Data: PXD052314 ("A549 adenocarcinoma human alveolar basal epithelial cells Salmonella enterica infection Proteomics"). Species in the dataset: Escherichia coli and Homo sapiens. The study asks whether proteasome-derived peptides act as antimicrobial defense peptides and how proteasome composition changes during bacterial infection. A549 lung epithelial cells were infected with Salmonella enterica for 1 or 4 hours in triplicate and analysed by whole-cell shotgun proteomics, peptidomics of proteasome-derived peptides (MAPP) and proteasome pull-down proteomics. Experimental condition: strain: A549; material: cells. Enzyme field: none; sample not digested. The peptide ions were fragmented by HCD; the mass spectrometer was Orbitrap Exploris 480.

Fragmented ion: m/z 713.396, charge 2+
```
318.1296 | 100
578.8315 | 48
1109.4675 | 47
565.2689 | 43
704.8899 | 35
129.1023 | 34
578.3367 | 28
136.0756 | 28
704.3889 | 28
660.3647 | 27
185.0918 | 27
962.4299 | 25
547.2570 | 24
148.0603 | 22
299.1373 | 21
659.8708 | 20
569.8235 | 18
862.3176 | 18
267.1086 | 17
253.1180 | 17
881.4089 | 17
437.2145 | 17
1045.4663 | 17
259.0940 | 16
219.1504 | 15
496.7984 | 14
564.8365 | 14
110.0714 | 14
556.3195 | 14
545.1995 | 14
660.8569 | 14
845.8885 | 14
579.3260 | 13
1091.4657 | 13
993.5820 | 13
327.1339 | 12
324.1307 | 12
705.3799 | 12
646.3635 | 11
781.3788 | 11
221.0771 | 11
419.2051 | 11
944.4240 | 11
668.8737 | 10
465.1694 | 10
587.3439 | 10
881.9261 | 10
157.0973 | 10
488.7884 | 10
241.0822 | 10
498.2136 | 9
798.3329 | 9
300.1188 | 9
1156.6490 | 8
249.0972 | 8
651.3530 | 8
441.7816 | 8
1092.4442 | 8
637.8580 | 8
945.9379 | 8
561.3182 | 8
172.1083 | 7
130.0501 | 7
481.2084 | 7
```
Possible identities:
1) QAKKKANLQYYA 85%
Mods: none | Elemental formula: C65H104N18O18 | Protein match: 26S proteasome regulatory subunit 6A (PSMC3, P17980) | Protein positions: 428-439 | Species: Homo sapiens | Neutral mass: 1424.777 Da | Order not fixed by the main ion series: Q1-L8, Q9-Y10
Assignments: 253.1180 [y2], 441.7816 [b8(2+)], 587.3439 [b10(2+)], 668.8737 [b11(2+)], 993.5820 [b9-NH3], 496.7984 [b9-H2O(2+)], 1156.6490 [b10-NH3], 578.3367 [b10-H2O(2+)], 578.8315 [b10-NH3(2+)], 659.8708 [b11-H2O(2+)], 660.3647 [b11-NH3(2+)], 172.1083 [a2], 704.3889 [parent-H2O(2+)], 704.8899 [parent-NH3(2+)], 136.0756 [Imm-Y]